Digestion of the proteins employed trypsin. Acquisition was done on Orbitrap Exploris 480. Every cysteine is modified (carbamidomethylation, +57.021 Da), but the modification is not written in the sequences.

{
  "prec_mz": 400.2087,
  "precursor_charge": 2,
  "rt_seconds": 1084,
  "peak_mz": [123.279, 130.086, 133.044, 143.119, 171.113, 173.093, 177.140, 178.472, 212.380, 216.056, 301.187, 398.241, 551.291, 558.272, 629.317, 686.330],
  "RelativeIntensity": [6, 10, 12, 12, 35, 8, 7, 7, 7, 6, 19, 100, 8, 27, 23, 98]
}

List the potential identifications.
LGACPPGK (confident, 99%)

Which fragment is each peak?
y1-17	130.086
C(cam) immonium	133.044
a2	143.119
b2	171.113
y3	301.187
y4	398.241
y5	558.272
y7	686.330

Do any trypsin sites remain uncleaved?
None were missed.

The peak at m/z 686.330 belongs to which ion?
For m/z 686.330, the assignment is y7: the last 7 residues (GACPPGK), charge 1+.

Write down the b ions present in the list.
b2.